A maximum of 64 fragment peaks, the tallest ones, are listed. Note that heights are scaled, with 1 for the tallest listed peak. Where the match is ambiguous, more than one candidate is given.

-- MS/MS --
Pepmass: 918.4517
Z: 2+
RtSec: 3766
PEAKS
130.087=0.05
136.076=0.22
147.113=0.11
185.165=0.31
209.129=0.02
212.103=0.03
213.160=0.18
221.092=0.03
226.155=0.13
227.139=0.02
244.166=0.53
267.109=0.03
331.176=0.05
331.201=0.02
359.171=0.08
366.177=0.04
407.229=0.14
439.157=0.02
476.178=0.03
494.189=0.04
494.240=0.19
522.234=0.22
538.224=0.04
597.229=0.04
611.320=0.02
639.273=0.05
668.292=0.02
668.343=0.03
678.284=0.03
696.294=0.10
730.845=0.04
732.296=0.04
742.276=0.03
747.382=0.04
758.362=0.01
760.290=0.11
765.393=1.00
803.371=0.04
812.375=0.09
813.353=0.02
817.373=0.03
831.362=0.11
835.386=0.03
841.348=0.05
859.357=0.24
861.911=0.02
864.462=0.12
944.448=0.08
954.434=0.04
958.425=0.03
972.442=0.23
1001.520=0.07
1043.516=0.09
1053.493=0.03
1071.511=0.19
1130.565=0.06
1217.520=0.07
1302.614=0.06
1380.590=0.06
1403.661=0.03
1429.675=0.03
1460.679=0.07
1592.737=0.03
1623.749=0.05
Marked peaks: 130.087 -> y1-NH3, 136.076 -> immonium Y, 147.113 -> y1, 185.165 -> a2, 212.103 -> int(PGG), 213.160 -> b2, 221.092 -> int(YG), 226.155 -> y2-H2O, 227.139 -> y2-NH3, 244.166 -> y2, 267.109 -> int(EH), 359.171 -> int(PGGF), 366.177 -> int(EHV), 407.229 -> y3, 439.157 -> int(GDEH), 522.234 -> int(PGGFY), 611.320 -> y5, 668.343 -> y6, 730.845 -> y14 2+, 765.393 -> y7, 803.371 -> y15-H2O 2+, 812.375 -> y15 2+, 817.373 -> b8-H2O, 835.386 -> b8, 861.911 -> y16 2+, 864.462 -> y8, 944.448 -> a9, 954.434 -> b9-H2O, 972.442 -> b9, 1001.520 -> y9, 1043.516 -> a10, 1053.493 -> b10-H2O, 1071.511 -> b10, 1130.565 -> y10, 1302.614 -> y12, 1403.661 -> y13, 1429.675 -> b14, 1460.679 -> y14, 1592.737 -> b15, 1623.749 -> y15
Leading candidate: IVYGTGDEHVPGGFYPK [0.99]
Modified residues: none
Formula: C86H122N20O25
Theoretical neutral mass: 1834.8890 Da
Intensity explained: 76%
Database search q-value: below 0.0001
Observed mass: 1834.889 Da
Order not fixed by the main ion series: G6-D7, G13-F14

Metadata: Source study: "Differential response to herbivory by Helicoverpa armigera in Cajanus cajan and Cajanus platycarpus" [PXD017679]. Organism of origin: Cajanus cajan. Sample conditions: material: leaf. The protein sample was treated with trypsin for digestion. These spectra were measured on Q Exactive HF.